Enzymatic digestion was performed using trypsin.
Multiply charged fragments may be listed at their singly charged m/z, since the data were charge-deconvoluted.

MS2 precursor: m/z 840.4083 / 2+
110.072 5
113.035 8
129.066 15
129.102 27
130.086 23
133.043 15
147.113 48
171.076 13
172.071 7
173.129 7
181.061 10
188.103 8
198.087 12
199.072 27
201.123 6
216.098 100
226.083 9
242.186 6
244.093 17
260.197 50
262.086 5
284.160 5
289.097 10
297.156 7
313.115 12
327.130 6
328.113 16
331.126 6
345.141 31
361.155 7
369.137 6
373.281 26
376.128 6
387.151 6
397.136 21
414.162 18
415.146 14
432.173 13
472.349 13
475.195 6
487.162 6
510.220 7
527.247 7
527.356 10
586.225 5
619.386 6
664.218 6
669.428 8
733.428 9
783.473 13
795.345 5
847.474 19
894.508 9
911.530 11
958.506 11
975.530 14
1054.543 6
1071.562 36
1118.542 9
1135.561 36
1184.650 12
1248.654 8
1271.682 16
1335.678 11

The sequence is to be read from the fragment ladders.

For the precursor at m/z 840.4083 in charge state 2+, the neutral mass is 1678.802 Da.

y fragments, read from the C-terminus, starting with one water and one proton (19.018):
y1 147.113: +128.095 = K
y2 260.197: +113.084 = L/I
y3 373.281: +113.084 = L/I
y4 472.349: +99.068 = V
y5 619.386: +147.037 = M(+15.99)
y6 733.428: +114.042 = N
y7 847.474: +114.046 = N
y8 975.530: +128.056 = Q
y9 1135.561: +160.031 = C(+57.02)
y10 1248.654: +113.093 = L/I
y11 1335.678: +87.024 = S
From: last y ion; to: whole peptide (MH+); difference: 344.13 = a stretch of undetermined residues

With a proton (1.007) as the starting point, the b ladder from the N-terminus reads:
b2 216.098: +215.091 = a gap that could be N + T, or Q + S
b3 345.141: +129.043 = E
b4 432.173: +87.032 = S

The steps fix <215.091>ESLC[Carbamidomethyl]QNNM[Oxidation]VLLK, where a mass stands for residues that they leave open. I and L are not distinguished.

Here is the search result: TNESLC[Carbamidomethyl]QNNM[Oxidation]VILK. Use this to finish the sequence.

- TN: calculated 215.091, observed 215.091
Its calculated mass is 1678.802 Da, and the precursor gives 1678.802.

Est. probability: 99%
Peak identities: y1-H2O = 129.102, y1-NH3 = 130.086, immonium C(cam) = 133.043, y1 = 147.113, internal SL-CO = 173.129, a2 = 188.103, b2-H2O = 198.087, b2-NH3 = 199.072, internal SL = 201.123, b2 = 216.098, internal NE-H2O = 226.083, y2-H2O = 242.186, internal NE = 244.093, y2 = 260.197, internal NM[Oxidation] = 262.086, internal C[Carbamidomethyl]Q = 289.097, internal NES-H2O = 313.115, b3-H2O = 327.130, b3-NH3 = 328.113, internal NES = 331.126, b3 = 345.141, internal SLC[Carbamidomethyl] = 361.155, y3 = 373.281, internal NNM[Oxidation] = 376.128, b4-H2O = 414.162, b4-NH3 = 415.146, b4 = 432.173, y4 = 472.349, internal NNM[Oxidation]V = 475.195, b5-H2O = 527.247, y5 = 619.386, y6-CH4SO = 669.428, y6 = 733.428, y7-CH4SO = 783.473, y7 = 847.474, y8-CH4SO = 911.530, y8-NH3 = 958.506, y8 = 975.530, y9-CH4SO = 1071.562, y9-NH3 = 1118.542, y9 = 1135.561, y10-CH4SO = 1184.650, y10 = 1248.654, y11-CH4SO = 1271.682, y11 = 1335.678